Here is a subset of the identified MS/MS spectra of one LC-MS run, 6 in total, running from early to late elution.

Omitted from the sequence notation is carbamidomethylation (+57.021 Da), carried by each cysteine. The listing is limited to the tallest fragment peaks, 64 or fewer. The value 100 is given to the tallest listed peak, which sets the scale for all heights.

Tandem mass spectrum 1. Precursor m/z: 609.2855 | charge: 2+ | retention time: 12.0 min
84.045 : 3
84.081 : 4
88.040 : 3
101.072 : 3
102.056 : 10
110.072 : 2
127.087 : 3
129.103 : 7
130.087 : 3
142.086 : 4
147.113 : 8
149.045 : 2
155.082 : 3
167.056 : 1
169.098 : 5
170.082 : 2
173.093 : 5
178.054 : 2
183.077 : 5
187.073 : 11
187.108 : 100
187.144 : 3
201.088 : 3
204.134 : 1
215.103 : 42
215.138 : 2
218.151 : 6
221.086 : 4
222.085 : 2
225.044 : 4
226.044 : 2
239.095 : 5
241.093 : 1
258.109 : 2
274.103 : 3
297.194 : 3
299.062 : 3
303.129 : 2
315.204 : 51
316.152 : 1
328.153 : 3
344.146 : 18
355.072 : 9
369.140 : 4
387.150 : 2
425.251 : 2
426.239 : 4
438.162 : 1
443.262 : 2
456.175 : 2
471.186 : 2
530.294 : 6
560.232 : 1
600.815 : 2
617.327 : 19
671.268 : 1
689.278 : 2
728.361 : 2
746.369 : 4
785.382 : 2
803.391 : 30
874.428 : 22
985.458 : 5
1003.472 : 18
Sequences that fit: {"DVEAGESSQPAK": "99%"}
Ion assignments:
84.045 : 3 [imm. E-H2O]
84.081 : 4 [imm. K-NH3]
88.040 : 3 [a1]
101.072 : 3 [imm. Q]
102.056 : 10 [imm. E]
110.072 : 2 [?]
127.087 : 3 [?]
129.103 : 7 [y1-H2O]
130.087 : 3 [y1-NH3]
142.086 : 4 [?]
147.113 : 8 [y1]
149.045 : 2 [?]
155.082 : 3 [?]
167.056 : 1 [?]
169.098 : 5 [internal PA]
170.082 : 2 [?]
173.093 : 5 [internal EA-CO]
178.054 : 2 [?]
183.077 : 5 [internal EA-H2O]
187.073 : 11 [internal GE]
187.108 : 100 [a2]
187.144 : 3 [?]
201.088 : 3 [internal EA]
204.134 : 1 [?]
215.103 : 42 [b2]
215.138 : 2 [?]
218.151 : 6 [y2]
221.086 : 4 [?]
222.085 : 2 [?]
225.044 : 4 [?]
226.044 : 2 [?]
239.095 : 5 [?]
241.093 : 1 [?]
258.109 : 2 [internal EAG]
274.103 : 3 [internal GES]
297.194 : 3 [y3-H2O]
299.062 : 3 [?]
303.129 : 2 [internal SSQ]
315.204 : 51 [y3]
316.152 : 1 [a3]
328.153 : 3 [?]
344.146 : 18 [b3]
355.072 : 9 [?]
369.140 : 4 [?]
387.150 : 2 [internal EAGE]
425.251 : 2 [y4-H2O]
426.239 : 4 [y4-NH3]
438.162 : 1 [?]
443.262 : 2 [y4]
456.175 : 2 [?]
471.186 : 2 [?]
530.294 : 6 [y5]
560.232 : 1 [?]
600.815 : 2 [?]
617.327 : 19 [y6]
671.268 : 1 [?]
689.278 : 2 [?]
728.361 : 2 [y7-H2O]
746.369 : 4 [y7]
785.382 : 2 [y8-H2O]
803.391 : 30 [y8]
874.428 : 22 [y9]
985.458 : 5 [y10-H2O]
1003.472 : 18 [y10]

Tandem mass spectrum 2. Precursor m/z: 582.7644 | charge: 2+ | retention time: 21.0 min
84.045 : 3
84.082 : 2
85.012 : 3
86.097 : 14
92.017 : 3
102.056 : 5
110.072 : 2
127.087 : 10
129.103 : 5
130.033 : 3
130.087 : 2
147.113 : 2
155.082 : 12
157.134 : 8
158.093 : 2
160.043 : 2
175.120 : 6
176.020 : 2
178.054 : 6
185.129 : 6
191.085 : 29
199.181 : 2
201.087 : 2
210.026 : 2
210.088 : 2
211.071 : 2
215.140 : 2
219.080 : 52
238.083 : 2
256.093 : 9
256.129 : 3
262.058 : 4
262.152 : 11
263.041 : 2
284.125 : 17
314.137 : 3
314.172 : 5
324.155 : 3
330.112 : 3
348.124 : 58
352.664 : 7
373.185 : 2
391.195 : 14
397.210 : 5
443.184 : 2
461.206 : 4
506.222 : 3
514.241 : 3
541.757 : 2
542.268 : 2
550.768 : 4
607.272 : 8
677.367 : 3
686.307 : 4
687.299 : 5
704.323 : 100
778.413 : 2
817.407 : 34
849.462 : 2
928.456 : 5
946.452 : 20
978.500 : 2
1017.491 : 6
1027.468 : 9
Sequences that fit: {"M(+15.99)AELPTDESR": "99%"}
Ion assignments:
84.045 : 3 [imm. E-H2O]
84.082 : 2 [?]
85.012 : 3 [?]
86.097 : 14 [imm. L/I]
92.017 : 3 [?]
102.056 : 5 [imm. E]
110.072 : 2 [?]
127.087 : 10 [?]
129.103 : 5 [?]
130.033 : 3 [?]
130.087 : 2 [?]
147.113 : 2 [?]
155.082 : 12 [b2-CH4SO]
157.134 : 8 [?]
158.093 : 2 [y1-NH3]
160.043 : 2 [?]
175.120 : 6 [y1]
176.020 : 2 [?]
178.054 : 6 [?]
185.129 : 6 [?]
191.085 : 29 [a2]
199.181 : 2 [?]
201.087 : 2 [internal AE]
210.026 : 2 [?]
210.088 : 2 [?]
211.071 : 2 [?]
215.140 : 2 [?]
219.080 : 52 [b2]
238.083 : 2 [?]
256.093 : 9 [?]
256.129 : 3 [?]
262.058 : 4 [?]
262.152 : 11 [y2]
263.041 : 2 [?]
284.125 : 17 [b3-CH4SO]
314.137 : 3 [internal PTD]
314.172 : 5 [internal AEL]
324.155 : 3 [?]
330.112 : 3 [b3-H2O]
348.124 : 58 [b3]
352.664 : 7 [y6++]
373.185 : 2 [y3-H2O]
391.195 : 14 [y3]
397.210 : 5 [b4-CH4SO]
443.184 : 2 [?]
461.206 : 4 [b4]
506.222 : 3 [y4]
514.241 : 3 [?]
541.757 : 2 [?]
542.268 : 2 [?]
550.768 : 4 [p-CH4SO++]
607.272 : 8 [y5]
677.367 : 3 [?]
686.307 : 4 [y6-H2O]
687.299 : 5 [y6-NH3]
704.323 : 100 [y6]
778.413 : 2 [?]
817.407 : 34 [y7]
849.462 : 2 [?]
928.456 : 5 [?]
946.452 : 20 [y8]
978.500 : 2 [?]
1017.491 : 6 [y9]
1027.468 : 9 [?]

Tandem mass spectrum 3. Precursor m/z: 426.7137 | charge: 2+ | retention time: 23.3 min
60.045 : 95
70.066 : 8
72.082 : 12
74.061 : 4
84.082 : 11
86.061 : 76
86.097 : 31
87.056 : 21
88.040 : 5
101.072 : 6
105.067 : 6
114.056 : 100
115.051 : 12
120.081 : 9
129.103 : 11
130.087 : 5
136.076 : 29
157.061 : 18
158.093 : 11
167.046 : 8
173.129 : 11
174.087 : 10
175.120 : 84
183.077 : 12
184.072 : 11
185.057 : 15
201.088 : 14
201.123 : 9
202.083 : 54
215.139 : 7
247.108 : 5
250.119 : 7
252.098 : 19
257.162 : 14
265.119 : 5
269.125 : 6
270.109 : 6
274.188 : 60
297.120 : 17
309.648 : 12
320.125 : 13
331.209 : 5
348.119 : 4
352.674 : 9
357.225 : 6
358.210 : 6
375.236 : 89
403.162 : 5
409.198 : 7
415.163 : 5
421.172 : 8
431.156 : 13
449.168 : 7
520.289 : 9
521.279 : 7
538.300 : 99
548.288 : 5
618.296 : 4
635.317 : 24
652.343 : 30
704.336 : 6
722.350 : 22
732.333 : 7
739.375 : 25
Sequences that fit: {"(+42.01)-ASNYTVR": "99%"}
Ion assignments:
60.045 : 95 [imm. S]
70.066 : 8 [?]
72.082 : 12 [imm. V]
74.061 : 4 [imm. T]
84.082 : 11 [?]
86.061 : 76 [a1]
86.097 : 31 [?]
87.056 : 21 [imm. N]
88.040 : 5 [?]
101.072 : 6 [?]
105.067 : 6 [?]
114.056 : 100 [b1]
115.051 : 12 [?]
120.081 : 9 [?]
129.103 : 11 [?]
130.087 : 5 [?]
136.076 : 29 [imm. Y]
157.061 : 18 [?]
158.093 : 11 [y1-NH3]
167.046 : 8 [?]
173.129 : 11 [internal TV-CO]
174.087 : 10 [internal SN-CO]
175.120 : 84 [y1]
183.077 : 12 [b2-H2O]
184.072 : 11 [internal SN-H2O]
185.057 : 15 [?]
201.088 : 14 [b2]
201.123 : 9 [internal TV]
202.083 : 54 [internal SN]
215.139 : 7 [?]
247.108 : 5 [internal YT-H2O]
250.119 : 7 [?]
252.098 : 19 [?]
257.162 : 14 [y2-NH3]
265.119 : 5 [internal YT]
269.125 : 6 [?]
270.109 : 6 [?]
274.188 : 60 [y2]
297.120 : 17 [b3-H2O]
309.648 : 12 [?]
320.125 : 13 [?]
331.209 : 5 [?]
348.119 : 4 [?]
352.674 : 9 [?]
357.225 : 6 [y3-H2O]
358.210 : 6 [y3-NH3]
375.236 : 89 [y3]
403.162 : 5 [?]
409.198 : 7 [?]
415.163 : 5 [?]
421.172 : 8 [?]
431.156 : 13 [?]
449.168 : 7 [?]
520.289 : 9 [y4-H2O]
521.279 : 7 [y4-NH3]
538.300 : 99 [y4]
548.288 : 5 [?]
618.296 : 4 [?]
635.317 : 24 [y5-NH3]
652.343 : 30 [y5]
704.336 : 6 [?]
722.350 : 22 [y6-NH3]
732.333 : 7 [?]
739.375 : 25 [y6]

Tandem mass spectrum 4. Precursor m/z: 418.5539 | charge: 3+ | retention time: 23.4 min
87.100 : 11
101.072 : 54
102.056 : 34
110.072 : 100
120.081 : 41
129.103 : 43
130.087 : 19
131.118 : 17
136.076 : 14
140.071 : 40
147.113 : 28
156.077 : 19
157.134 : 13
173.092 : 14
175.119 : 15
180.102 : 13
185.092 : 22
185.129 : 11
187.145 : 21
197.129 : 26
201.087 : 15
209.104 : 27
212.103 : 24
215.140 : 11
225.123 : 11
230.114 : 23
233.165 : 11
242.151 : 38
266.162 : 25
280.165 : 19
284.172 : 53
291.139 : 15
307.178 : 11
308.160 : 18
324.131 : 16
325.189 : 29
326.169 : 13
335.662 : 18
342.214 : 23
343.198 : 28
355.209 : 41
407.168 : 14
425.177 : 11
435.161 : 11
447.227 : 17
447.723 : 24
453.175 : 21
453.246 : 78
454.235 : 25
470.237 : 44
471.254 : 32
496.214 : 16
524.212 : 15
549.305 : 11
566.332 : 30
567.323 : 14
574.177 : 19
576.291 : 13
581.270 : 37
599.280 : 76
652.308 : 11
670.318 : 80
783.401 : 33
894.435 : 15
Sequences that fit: {"QTLQLAEDAHK": "99%"}
Ion assignments:
87.100 : 11 [?]
101.072 : 54 [a1]
102.056 : 34 [imm. E]
110.072 : 100 [imm. H]
120.081 : 41 [?]
129.103 : 43 [y1-H2O]
130.087 : 19 [y1-NH3]
131.118 : 17 [?]
136.076 : 14 [?]
140.071 : 40 [?]
147.113 : 28 [y1]
156.077 : 19 [?]
157.134 : 13 [internal LA-CO]
173.092 : 14 [internal AE-CO]
175.119 : 15 [?]
180.102 : 13 [?]
185.092 : 22 [?]
185.129 : 11 [internal LA]
187.145 : 21 [internal TL-CO]
197.129 : 26 [internal TL-H2O]
201.087 : 15 [internal AE]
209.104 : 27 [internal AH]
212.103 : 24 [b2-H2O]
215.140 : 11 [internal TL]
225.123 : 11 [?]
230.114 : 23 [b2]
233.165 : 11 [?]
242.151 : 38 [internal LQ]
266.162 : 25 [y2-H2O]
280.165 : 19 [?]
284.172 : 53 [y2]
291.139 : 15 [y5-H2O++]
307.178 : 11 [?]
308.160 : 18 [?]
324.131 : 16 [internal DAH]
325.189 : 29 [b3-H2O]
326.169 : 13 [b3-NH3]
335.662 : 18 [y6++]
342.214 : 23 [?]
343.198 : 28 [b3]
355.209 : 41 [y3]
407.168 : 14 [?]
425.177 : 11 [?]
435.161 : 11 [?]
447.227 : 17 [y8-H2O++]
447.723 : 24 [y8-NH3++]
453.175 : 21 [internal EDAH]
453.246 : 78 [b4-H2O]
454.235 : 25 [b4-NH3]
470.237 : 44 [y4]
471.254 : 32 [b4]
496.214 : 16 [?]
524.212 : 15 [?]
549.305 : 11 [?]
566.332 : 30 [b5-H2O]
567.323 : 14 [?]
574.177 : 19 [?]
576.291 : 13 [?]
581.270 : 37 [y5-H2O]
599.280 : 76 [y5]
652.308 : 11 [y6-H2O]
670.318 : 80 [y6]
783.401 : 33 [y7]
894.435 : 15 [y8-NH3]

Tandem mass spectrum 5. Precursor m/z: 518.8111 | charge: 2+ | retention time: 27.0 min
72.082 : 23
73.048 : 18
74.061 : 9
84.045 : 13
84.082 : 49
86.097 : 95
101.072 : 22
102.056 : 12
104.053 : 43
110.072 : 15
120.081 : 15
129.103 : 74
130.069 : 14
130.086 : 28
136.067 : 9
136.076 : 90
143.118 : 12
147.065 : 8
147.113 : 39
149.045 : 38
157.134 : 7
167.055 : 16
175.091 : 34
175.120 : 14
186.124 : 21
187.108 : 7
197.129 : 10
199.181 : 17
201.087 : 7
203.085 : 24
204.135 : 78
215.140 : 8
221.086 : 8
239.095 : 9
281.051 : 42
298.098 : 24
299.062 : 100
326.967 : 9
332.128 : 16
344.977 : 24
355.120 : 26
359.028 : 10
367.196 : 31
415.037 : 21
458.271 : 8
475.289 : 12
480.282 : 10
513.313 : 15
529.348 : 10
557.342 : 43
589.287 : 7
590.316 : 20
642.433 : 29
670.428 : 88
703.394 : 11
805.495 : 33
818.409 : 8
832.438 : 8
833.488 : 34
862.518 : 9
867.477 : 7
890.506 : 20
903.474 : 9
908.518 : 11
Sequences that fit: {"RLSTVLYGK": "99%"}
Ion assignments:
72.082 : 23 [imm. V]
73.048 : 18 [?]
74.061 : 9 [imm. T]
84.045 : 13 [?]
84.082 : 49 [imm. K-NH3]
86.097 : 95 [imm. L/I]
101.072 : 22 [?]
102.056 : 12 [?]
104.053 : 43 [?]
110.072 : 15 [?]
120.081 : 15 [?]
129.103 : 74 [y1-H2O]
130.069 : 14 [?]
130.086 : 28 [y1-NH3]
136.067 : 9 [?]
136.076 : 90 [imm. Y]
143.118 : 12 [?]
147.065 : 8 [?]
147.113 : 39 [y1]
149.045 : 38 [?]
157.134 : 7 [?]
167.055 : 16 [?]
175.091 : 34 [?]
175.120 : 14 [?]
186.124 : 21 [y2-H2O]
187.108 : 7 [y2-NH3]
197.129 : 10 [?]
199.181 : 17 [?]
201.087 : 7 [?]
203.085 : 24 [?]
204.135 : 78 [y2]
215.140 : 8 [?]
221.086 : 8 [?]
239.095 : 9 [?]
281.051 : 42 [?]
298.098 : 24 [?]
299.062 : 100 [?]
326.967 : 9 [?]
332.128 : 16 [?]
344.977 : 24 [?]
355.120 : 26 [?]
359.028 : 10 [?]
367.196 : 31 [y3]
415.037 : 21 [?]
458.271 : 8 [b4]
475.289 : 12 [?]
480.282 : 10 [y4]
513.313 : 15 [?]
529.348 : 10 [a5]
557.342 : 43 [b5]
589.287 : 7 [?]
590.316 : 20 [?]
642.433 : 29 [a6]
670.428 : 88 [b6]
703.394 : 11 [?]
805.495 : 33 [a7]
818.409 : 8 [?]
832.438 : 8 [?]
833.488 : 34 [b7]
862.518 : 9 [a8]
867.477 : 7 [?]
890.506 : 20 [b8]
903.474 : 9 [?]
908.518 : 11 [?]

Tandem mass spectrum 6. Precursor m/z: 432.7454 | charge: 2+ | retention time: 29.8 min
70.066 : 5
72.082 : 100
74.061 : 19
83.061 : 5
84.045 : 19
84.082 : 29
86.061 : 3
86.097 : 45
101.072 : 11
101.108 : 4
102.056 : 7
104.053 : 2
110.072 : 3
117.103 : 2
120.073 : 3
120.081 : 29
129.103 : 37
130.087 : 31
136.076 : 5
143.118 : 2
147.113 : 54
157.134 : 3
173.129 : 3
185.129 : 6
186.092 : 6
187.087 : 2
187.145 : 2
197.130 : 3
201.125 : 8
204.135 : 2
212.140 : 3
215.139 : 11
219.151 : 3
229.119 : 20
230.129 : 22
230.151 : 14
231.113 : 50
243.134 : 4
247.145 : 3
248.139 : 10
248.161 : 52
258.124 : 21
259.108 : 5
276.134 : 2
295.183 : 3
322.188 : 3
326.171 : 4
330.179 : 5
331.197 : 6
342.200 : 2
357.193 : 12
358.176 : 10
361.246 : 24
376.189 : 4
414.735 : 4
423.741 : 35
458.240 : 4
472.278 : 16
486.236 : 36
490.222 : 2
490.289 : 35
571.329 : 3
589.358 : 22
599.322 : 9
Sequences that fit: {"QFVEITK": "99%"}
Ion assignments:
70.066 : 5 [?]
72.082 : 100 [imm. V]
74.061 : 19 [imm. T]
83.061 : 5 [?]
84.045 : 19 [imm. E-H2O]
84.082 : 29 [imm. K-NH3]
86.061 : 3 [?]
86.097 : 45 [imm. L/I]
101.072 : 11 [a1]
101.108 : 4 [imm. K]
102.056 : 7 [imm. E]
104.053 : 2 [?]
110.072 : 3 [?]
117.103 : 2 [?]
120.073 : 3 [?]
120.081 : 29 [imm. F]
129.103 : 37 [y1-H2O]
130.087 : 31 [y1-NH3]
136.076 : 5 [?]
143.118 : 2 [?]
147.113 : 54 [y1]
157.134 : 3 [?]
173.129 : 3 [?]
185.129 : 6 [?]
186.092 : 6 [?]
187.087 : 2 [?]
187.145 : 2 [internal IT-CO]
197.130 : 3 [internal IT-H2O]
201.125 : 8 [internal VE-CO]
204.135 : 2 [?]
212.140 : 3 [?]
215.139 : 11 [internal IT]
219.151 : 3 [internal FV-CO]
229.119 : 20 [internal VE]
230.129 : 22 [?]
230.151 : 14 [y2-H2O]
231.113 : 50 [?]
243.134 : 4 [internal EI]
247.145 : 3 [internal FV]
248.139 : 10 [a2]
248.161 : 52 [y2]
258.124 : 21 [b2-H2O]
259.108 : 5 [b2-NH3]
276.134 : 2 [b2]
295.183 : 3 [y5++]
322.188 : 3 [?]
326.171 : 4 [?]
330.179 : 5 [?]
331.197 : 6 [?]
342.200 : 2 [internal VEI]
357.193 : 12 [b3-H2O]
358.176 : 10 [b3-NH3]
361.246 : 24 [y3]
376.189 : 4 [internal FVE]
414.735 : 4 [?]
423.741 : 35 [p-H2O++]
458.240 : 4 [?]
472.278 : 16 [y4-H2O]
486.236 : 36 [b4-H2O]
490.222 : 2 [?]
490.289 : 35 [y4]
571.329 : 3 [?]
589.358 : 22 [y5]
599.322 : 9 [b5-H2O]

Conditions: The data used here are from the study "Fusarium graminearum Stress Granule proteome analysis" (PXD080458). Source species: Fusarium graminearum. The study characterises heat shock-induced stress granule-like structures in the wheat pathogen Fusarium graminearum, using purification followed by RNA-seq and proteomics. Proteins in the stress granule-enriched fraction were compared with whole-cell lysate under heat shock to find putative stress granule components, such as the mRNA export factor FgYra1. Stress granule-enriched fraction separated by SDS-PAGE; bands excised and trypsin digested; EASY-nLC-1000 with PepMap C18, 90 min gradient; Q Exactive, positive mode, data-dependent top-10 HCD. Recorded for this sample: extract: stress granule-enriched fraction. The protease used was trypsin. The peptides were measured on Q Exactive.